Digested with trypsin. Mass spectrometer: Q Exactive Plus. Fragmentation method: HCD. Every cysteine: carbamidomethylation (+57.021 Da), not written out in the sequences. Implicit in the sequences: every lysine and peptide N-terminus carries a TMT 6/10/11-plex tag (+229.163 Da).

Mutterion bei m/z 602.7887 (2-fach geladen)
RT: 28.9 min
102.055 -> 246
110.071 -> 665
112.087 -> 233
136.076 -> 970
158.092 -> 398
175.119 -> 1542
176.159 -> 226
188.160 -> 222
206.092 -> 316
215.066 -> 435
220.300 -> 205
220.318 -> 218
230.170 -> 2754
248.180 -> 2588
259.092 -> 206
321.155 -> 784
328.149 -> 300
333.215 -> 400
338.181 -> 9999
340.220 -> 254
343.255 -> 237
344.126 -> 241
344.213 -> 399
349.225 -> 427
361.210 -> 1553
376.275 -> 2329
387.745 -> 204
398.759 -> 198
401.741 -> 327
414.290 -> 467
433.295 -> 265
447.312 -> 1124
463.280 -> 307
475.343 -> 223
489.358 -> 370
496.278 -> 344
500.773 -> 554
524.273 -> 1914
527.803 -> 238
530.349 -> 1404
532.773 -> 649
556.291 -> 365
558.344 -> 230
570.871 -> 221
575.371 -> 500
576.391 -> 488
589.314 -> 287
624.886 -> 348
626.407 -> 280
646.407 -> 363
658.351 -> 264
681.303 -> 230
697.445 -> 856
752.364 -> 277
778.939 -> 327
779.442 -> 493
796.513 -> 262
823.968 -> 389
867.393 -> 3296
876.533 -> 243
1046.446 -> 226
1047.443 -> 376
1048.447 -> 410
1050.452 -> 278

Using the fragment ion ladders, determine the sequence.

For precursor m/z 602.7887 and charge 2+: neutral mass 1203.563 Da.

y ladder from the C-terminus, baseline water + proton = 19.018:
y1 175.119: +156.101 = R
y2 338.181: +163.062 = Y
y? 681.303: +343.122 = a gap, left open
Spacing between the final y ion and MH+: 523.27 = maybe F + M(+15.99), or M + Y, after taking off the terminal +229.16; order not shown

Starting from a proton (1.007), the b series reads from the N-terminus:
b1 361.210: +360.203 = M with the terminal +229.16
b2 524.273: +163.063 = Y
b4 752.364: +228.091 = maybe M + P, or N + N; order not shown
b5 867.393: +115.029 = D
From: last b ion; to: whole peptide (MH+ - H2O); difference: 319.17 = maybe R + Y; order not shown

Result: MY{228.091}DYR, incomplete where a mass is shown.

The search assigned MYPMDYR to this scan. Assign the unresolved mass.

228.091 = PM (calculated 228.093)
The whole peptide comes to 1203.562 Da, against 1203.563 measured.

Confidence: 95%
Fragment ions: 112.087 is imm R-NH3; 136.076 is imm Y; 158.092 is y(1)-NH3; 175.119 is y(1); 230.170 is whole tag; 321.155 is y(2)-NH3; 333.215 is a(1); 338.181 is y(2); 344.126 is internal PMD; 361.210 is b(1); 496.278 is a(2); 524.273 is b(2); 681.303 is y(5); 752.364 is b(4); 867.393 is b(5)